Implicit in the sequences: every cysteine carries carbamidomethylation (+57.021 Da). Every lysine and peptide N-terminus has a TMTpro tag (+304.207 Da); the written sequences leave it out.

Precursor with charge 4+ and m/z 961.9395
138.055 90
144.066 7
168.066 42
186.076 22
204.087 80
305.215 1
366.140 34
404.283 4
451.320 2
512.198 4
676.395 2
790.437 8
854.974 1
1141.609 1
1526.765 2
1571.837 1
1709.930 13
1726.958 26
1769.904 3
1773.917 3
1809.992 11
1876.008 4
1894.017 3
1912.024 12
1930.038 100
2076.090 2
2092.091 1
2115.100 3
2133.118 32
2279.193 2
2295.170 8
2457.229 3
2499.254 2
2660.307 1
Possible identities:
#1 VSGQNPTSSNK, glycosylated (about 2118 Da of glycan, composition uncertain)	good, 90%
Precursor neutral mass: 3843.729 Da
Annotation: 138.055 [HexNAc fragment]; 144.066 [HexNAc fragment]; 168.066 [HexNAc-2H2O]; 186.076 [HexNAc-H2O]; 204.087 [HexNAc]; 305.215 [cleaved tag]; 366.140 [HexHexNAc]; 404.283 [b1]; 451.320 [y1]; 512.198 [HexHexNAcFuc]; 676.395 [b4]; 790.437 [b5]; 1726.958 [Y0]; 1930.038 [Y1]; 2076.090 [Y1+Fuc]; 2133.118 [Y2]; 2279.193 [Y2+Fuc]; 2295.170 [Y3]; 2457.229 [Y4]

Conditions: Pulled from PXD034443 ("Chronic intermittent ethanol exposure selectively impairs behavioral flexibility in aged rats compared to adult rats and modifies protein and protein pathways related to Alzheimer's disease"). Sample origin: Rattus norvegicus. Sample conditions: material: hippocampus; time: young adult (8 weeks old at start); tmt mix: ethanol gavage and water gavage rats; fraction: 1. The proteins underwent trypsin digestion. Instrument | Q Exactive HF.